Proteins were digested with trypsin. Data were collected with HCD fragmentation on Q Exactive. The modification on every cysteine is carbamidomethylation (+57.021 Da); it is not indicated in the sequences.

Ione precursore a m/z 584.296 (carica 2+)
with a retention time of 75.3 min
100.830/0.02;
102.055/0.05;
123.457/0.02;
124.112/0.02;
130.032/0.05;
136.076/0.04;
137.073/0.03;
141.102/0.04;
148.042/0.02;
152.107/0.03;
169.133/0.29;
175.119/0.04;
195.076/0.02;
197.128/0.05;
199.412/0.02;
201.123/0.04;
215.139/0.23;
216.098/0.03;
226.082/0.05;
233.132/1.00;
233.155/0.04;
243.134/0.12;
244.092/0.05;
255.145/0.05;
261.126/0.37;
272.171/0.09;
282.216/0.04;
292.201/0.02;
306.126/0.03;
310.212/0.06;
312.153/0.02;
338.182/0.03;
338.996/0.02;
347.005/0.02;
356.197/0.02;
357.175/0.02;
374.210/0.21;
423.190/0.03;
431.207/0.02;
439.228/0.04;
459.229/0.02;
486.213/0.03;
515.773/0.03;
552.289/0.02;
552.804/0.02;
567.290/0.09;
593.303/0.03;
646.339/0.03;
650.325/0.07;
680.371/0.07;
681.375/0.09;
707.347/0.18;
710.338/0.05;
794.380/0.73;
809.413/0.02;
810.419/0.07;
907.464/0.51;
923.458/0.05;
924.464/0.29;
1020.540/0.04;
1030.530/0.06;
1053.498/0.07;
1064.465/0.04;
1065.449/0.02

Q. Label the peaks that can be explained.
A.
136.08,Y immonium
175.12,y1
197.13,b2-64
201.12,internal-IS
216.10,internal-GSA
233.13,a2
255.15,y2-17
261.13,b2
272.17,y2
310.21,b3-64
356.20,b3-18
374.21,b3
593.30,y5
650.33,y6
707.35,y7
794.38,y8
907.46,y9
1020.54,y10

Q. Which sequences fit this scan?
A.
#1 M[Oxidation]IISGGSAYPR (99%)